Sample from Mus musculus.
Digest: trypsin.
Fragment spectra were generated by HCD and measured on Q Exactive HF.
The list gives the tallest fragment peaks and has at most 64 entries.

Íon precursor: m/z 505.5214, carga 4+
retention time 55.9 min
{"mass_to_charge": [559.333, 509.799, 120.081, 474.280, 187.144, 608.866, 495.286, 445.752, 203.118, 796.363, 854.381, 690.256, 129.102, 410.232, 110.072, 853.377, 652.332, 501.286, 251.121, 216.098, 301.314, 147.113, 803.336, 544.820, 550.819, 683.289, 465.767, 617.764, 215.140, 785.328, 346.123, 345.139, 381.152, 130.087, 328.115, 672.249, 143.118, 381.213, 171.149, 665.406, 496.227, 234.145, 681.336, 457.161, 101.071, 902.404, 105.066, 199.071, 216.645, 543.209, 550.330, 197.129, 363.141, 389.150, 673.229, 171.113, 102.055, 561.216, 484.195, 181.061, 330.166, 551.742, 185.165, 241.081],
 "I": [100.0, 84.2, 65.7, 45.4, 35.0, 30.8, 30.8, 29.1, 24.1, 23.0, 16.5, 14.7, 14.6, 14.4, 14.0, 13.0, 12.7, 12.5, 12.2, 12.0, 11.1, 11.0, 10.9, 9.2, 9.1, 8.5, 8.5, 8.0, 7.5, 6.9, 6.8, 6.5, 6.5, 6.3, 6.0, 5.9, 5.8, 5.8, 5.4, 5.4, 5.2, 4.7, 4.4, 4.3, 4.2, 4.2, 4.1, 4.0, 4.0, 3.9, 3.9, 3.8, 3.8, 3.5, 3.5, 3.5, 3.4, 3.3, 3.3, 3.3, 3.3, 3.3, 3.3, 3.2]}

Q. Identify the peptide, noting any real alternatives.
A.
1. SQESEELVVAGGGGLRRFK (0.99)

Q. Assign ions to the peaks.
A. 147.113 is y1 | 474.280 is y9²⁺ | 509.799 is y10²⁺ | 559.333 is y11²⁺ | 608.866 is y12²⁺ | 665.406 is y13²⁺ | 216.098 is b2 | 345.139 is b3 | 561.216 is b5 | 690.256 is b6 | 803.336 is b7 | 902.404 is b8 | 129.102 is y1-H2O | 130.087 is y1-NH3 | 465.767 is y9-NH3²⁺ | 501.286 is y10-NH3²⁺ | 550.819 is y11-NH3²⁺ | 199.071 is b2-NH3 | 328.115 is b3-NH3 | 543.209 is b5-H2O | 672.249 is b6-H2O | 673.229 is b6-NH3 | 785.328 is b7-H2O | 143.118 is internal VA-CO | 171.113 is internal VA | 346.123 is internal ESE | 101.071 is imm Q | 102.055 is imm E | 120.081 is imm F

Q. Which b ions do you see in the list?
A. b2, b3, b5, b6, b7 and b8.

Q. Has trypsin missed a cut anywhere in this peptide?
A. The number of missed sites is 2: after R16 and R17.

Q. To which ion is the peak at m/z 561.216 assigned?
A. The peak at m/z 561.216 comes from b5, that is, the first 5 residues (SQESE), charge 1+.

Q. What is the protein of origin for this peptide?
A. Protein piccolo (Pclo, Q9QYX7), residues 1585 to 1603.